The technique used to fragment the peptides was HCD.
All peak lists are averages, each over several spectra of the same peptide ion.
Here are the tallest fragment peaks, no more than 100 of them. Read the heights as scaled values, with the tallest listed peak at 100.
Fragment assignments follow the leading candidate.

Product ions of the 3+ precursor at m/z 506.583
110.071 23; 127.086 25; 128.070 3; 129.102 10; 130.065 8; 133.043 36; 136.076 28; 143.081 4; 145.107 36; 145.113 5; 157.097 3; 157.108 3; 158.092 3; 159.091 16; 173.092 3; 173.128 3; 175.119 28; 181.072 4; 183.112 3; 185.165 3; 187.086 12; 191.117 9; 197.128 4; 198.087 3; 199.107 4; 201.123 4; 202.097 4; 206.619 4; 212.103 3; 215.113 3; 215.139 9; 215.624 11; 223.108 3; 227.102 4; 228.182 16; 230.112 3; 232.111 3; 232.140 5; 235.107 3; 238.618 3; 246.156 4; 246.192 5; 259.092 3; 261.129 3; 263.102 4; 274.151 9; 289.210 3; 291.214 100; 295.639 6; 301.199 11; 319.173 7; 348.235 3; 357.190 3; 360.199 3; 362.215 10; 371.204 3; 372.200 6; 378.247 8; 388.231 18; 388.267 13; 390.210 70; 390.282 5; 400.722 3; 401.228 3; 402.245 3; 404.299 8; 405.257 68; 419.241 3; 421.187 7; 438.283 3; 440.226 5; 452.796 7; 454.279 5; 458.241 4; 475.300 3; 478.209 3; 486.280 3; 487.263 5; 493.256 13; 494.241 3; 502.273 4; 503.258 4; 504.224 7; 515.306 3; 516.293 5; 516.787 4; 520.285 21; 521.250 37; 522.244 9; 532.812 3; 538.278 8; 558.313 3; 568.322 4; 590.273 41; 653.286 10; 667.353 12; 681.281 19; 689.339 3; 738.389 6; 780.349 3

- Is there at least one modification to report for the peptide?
  Yes, the peptide bears an iTRAQ 4-plex tag on the N-terminus, carbamidomethylation on C5 and an iTRAQ 4-plex tag on K11.

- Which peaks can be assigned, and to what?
  y1 291.214
y2 405.257
y3 520.285
y4 667.353
y5 738.389
b1 232.140
b2 319.173
b3 390.210
b4 521.250
b5 681.281
b6 780.349
y2-NH3 388.231
y3-H2O 502.273
b3-H2O 372.200
a3 362.215
a4 493.256
a5 653.286
internal-C(cam)VAF 478.209
imm(C(cam)) 133.043
whole tag 145.107

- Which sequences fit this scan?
  (itraq4)-SSAMC(cam)VAFDNK(itraq4) - 99%

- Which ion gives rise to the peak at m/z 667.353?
  mz=667.353; ion=y4; description=the last 4 residues (FDNK), charge 1+